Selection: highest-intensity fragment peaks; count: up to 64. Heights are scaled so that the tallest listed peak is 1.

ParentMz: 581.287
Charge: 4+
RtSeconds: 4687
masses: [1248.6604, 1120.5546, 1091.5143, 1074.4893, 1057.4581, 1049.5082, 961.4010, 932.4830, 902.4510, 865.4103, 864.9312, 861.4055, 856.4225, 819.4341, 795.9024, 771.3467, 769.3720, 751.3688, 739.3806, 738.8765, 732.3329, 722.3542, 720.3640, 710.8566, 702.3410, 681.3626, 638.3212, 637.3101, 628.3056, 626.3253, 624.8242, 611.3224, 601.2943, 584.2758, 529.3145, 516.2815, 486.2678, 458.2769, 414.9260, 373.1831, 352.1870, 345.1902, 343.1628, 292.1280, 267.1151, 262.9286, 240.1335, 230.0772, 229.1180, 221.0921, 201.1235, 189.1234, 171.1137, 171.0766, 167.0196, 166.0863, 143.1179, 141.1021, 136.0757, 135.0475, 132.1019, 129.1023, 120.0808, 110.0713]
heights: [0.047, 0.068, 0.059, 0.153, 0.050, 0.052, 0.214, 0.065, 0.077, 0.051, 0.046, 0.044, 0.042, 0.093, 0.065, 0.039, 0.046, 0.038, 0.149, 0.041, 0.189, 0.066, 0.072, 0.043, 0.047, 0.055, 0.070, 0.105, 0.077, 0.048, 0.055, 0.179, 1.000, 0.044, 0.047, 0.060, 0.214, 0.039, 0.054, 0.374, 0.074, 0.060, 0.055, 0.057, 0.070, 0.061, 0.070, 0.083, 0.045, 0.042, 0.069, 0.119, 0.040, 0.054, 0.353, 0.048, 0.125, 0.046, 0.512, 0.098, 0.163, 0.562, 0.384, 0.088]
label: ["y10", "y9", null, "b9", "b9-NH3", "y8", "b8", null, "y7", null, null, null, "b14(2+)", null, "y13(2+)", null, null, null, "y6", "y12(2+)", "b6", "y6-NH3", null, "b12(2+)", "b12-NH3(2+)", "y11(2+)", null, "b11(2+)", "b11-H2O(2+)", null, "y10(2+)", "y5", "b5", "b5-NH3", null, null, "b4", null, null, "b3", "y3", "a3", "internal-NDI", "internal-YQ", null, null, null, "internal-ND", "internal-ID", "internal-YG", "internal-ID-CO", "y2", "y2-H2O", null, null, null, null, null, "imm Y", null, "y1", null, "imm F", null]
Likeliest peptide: RSEIDMNDIKAFYQKMYGI
How sure: confident
Modified residues: none; Elemental formula: C103H160N26O31S2; Intensity explained: 68%; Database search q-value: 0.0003; Protein's organism: Homo sapiens; Measured neutral mass: 2321.119 Da; Residues the ladder does not order: R1-E3, K15-M16

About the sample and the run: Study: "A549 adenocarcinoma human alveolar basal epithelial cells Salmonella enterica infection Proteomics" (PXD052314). The study covers Escherichia coli and Homo sapiens. Conditions of this sample: strain: A549; material: cells. Proteolytic digestion was not part of the sample preparation. Instrument: Orbitrap Exploris 480 (fragmentation by HCD).